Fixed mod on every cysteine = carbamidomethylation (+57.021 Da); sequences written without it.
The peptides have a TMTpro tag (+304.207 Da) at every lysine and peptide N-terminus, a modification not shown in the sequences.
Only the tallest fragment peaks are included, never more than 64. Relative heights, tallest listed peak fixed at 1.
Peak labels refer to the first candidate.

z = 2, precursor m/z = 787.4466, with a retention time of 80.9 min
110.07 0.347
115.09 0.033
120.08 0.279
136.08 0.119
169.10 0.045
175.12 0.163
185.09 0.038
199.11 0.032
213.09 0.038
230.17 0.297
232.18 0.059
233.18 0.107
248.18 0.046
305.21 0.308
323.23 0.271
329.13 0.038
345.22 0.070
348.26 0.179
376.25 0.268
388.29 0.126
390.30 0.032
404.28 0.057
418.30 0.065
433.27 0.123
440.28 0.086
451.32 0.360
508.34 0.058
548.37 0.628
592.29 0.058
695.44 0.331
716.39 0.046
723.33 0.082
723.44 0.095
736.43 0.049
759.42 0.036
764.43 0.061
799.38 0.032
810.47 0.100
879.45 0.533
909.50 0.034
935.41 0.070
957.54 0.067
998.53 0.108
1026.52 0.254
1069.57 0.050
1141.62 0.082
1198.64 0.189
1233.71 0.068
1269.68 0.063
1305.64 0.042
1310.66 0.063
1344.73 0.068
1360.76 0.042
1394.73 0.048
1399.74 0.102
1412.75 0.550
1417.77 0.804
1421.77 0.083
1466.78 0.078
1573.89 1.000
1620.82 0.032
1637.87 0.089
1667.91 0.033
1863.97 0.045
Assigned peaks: 120.08 -> immonium F, 305.21 -> whole tag, 348.26 -> a1, 376.25 -> b1, 433.27 -> b2, 451.32 -> y1, 548.37 -> y2, 695.44 -> y3, 736.43 -> a5, 764.43 -> b5, 810.47 -> y4, 879.45 -> b6, 957.54 -> y5, 998.53 -> a7, 1026.52 -> b7, 1141.62 -> y7, 1198.64 -> y8, 1573.89 -> parent
Proposed peptides:
* AGPSFDFPK (high)
Modifications: only the fixed ones | Theoretical neutral mass: 1572.8797 Da | Explained intensity: 50% | Bonds covered: 7 of 8 | Taxon: Rattus norvegicus | Observed mass: 1572.879 Da

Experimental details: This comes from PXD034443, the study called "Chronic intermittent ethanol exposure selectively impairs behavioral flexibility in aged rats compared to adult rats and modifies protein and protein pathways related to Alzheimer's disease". Sample source (organism): Rattus norvegicus. Recorded for this sample: material: hippocampus; time: young adult (8 weeks old at start); tmt mix: ethanol gavage and water gavage rats; fraction: 8. The proteins underwent trypsin digestion. Instrument for these spectra: Q Exactive HF.